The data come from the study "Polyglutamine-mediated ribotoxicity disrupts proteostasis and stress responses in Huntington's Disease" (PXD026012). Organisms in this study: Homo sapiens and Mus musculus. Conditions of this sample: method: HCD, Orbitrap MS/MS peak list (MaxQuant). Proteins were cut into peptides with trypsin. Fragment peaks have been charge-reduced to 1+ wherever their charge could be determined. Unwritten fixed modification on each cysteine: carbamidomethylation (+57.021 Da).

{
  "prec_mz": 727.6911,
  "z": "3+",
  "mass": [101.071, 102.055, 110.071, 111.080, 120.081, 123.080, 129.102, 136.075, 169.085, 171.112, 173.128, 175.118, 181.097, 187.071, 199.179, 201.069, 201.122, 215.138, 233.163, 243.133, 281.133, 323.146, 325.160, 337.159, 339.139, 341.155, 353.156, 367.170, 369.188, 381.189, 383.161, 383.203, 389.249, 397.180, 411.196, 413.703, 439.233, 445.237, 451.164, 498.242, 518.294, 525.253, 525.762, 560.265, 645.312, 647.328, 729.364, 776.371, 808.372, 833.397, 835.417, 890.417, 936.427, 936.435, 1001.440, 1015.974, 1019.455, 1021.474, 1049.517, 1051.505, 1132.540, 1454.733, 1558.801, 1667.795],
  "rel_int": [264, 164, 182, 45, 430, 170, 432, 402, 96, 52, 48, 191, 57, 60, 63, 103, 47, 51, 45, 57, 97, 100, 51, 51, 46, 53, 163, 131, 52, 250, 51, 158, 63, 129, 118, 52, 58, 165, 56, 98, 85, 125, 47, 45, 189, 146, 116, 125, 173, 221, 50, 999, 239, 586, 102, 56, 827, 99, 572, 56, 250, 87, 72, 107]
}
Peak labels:
101.071	imm. Q
102.055	imm. E
110.071	imm. H
120.081	imm. F
136.075	imm. Y
175.118	y1
187.071	int. EG
215.138	int. TL
243.133	int. LE
389.249	y3
498.242	b4
518.294	y4
645.312	b5
647.328	y5
776.371	y6
808.372	b6
833.397	y7
890.417	y8
936.435	b7
1001.440	y9-H2O
1019.455	y9
1049.517	b8
1132.540	y10
ID: NFHVFYQLLEGGEEETLR
Confidence in the match: near certain
Chemical formula: C99H145N25O31; Calculated mass: 2180.0538 Da; Matched intensity: 61%; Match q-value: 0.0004; Observed mass: 2180.051 Da; Order not fixed by the main ion series: N1-V4, T16-L17